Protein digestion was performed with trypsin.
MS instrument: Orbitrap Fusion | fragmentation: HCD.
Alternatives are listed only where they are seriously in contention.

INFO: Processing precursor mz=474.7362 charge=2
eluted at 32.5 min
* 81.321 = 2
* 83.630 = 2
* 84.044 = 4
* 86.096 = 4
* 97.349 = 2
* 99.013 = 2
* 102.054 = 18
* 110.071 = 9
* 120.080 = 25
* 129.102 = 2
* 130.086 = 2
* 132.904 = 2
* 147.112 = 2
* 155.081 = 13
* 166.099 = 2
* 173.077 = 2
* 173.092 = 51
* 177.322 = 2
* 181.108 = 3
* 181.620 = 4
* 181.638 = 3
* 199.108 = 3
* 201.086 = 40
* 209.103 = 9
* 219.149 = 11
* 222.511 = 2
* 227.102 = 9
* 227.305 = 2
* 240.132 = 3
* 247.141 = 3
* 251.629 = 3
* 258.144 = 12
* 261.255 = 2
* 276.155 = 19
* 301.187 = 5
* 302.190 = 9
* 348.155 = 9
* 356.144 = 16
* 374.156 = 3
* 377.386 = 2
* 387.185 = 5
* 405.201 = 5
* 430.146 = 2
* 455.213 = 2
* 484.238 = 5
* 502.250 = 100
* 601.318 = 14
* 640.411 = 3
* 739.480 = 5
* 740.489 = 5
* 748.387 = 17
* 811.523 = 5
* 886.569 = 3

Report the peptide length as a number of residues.
8 amino acid residues.

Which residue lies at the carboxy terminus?
Lysine, written K.

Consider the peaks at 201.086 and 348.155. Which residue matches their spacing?
A difference of 147.069 is observed; it matches phenylalanine (F), residue mass 147.068.

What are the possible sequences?
AEFVPEEK
Assignment confidence: 0.99

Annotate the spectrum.
84.044 Imm-E-H2O | 102.054 Imm-E | 120.080 Imm-F | 129.102 y1-H2O | 130.086 y1-NH3 | 147.112 y1 | 173.092 a2 | 199.108 int PE-CO | 201.086 b2 | 227.102 int PE | 251.629 y4++ | 258.144 y2-H2O | 276.155 y2 | 348.155 b3 | 356.144 int PEE | 387.185 y3-H2O | 405.201 y3 | 455.213 int VPEE | 484.238 y4-H2O | 502.250 y4 | 601.318 y5 | 748.387 y6

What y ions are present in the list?
y1, y2, y3, y4, y5 and y6.

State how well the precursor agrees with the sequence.
theoretical_mz=474.7373; error=-2.3 ppm.

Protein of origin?
Patellin-3 (PATL3, Q56Z59), residues 427 to 434 (not unique: other genes encoding it, 2).